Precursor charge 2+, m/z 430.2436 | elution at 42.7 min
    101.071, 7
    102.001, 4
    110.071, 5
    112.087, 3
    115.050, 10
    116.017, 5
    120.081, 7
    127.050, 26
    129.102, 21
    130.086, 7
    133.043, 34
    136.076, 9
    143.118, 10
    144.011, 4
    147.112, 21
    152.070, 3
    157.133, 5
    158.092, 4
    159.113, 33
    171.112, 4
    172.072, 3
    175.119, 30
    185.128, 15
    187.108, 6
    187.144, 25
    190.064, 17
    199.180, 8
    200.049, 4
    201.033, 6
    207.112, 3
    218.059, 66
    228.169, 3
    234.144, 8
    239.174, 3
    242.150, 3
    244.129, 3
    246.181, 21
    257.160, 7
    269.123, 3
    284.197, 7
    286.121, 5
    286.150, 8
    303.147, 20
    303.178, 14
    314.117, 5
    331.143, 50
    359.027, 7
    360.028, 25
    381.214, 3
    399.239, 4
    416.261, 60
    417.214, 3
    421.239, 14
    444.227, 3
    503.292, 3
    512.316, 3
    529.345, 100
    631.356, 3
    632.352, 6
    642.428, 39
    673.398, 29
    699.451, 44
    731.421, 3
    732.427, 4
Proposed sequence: C[+57.0215]GLLLQR
Chance of being right: 0.65
Close rivals: C[+57.0215]GIILQR, probability 0.30
Measured neutral mass: 858.473 Da
What each peak is for the first candidate: 175.119 y1, 303.178 y2, 416.261 y3, 529.345 y4, 642.428 y5, 699.451 y6, 218.059 b2, 331.143 b3, 444.227 b4, 158.092 y1-17, 286.150 y2-17, 399.239 y3-17, 512.316 y4-17, 200.049 b2-18, 133.043 a1, 190.064 a2, 303.147 a3, 421.239 prec-18^2+, 143.118 int(GL-28), 171.112 int(GL), 242.150 int(LQ), 284.197 int(GLL), 101.071 Imm-Q, 112.087 Imm-R-17

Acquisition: Biological source: Marchantia polymorpha. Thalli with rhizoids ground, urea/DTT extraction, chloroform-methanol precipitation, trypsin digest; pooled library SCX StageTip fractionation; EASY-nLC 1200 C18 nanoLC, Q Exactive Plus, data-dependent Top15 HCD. Sample details: run type: fraction series; material: thallus with rhizoids; pooled conditions: Tak-1, Tak-2, Mpfer-1, Mpmri-1; extract: strong cation exchange fractionation; fraction: SCX fraction 8. Cleavage enzyme: trypsin. The instrument was Q Exactive Plus, and the fragmentation method was HCD.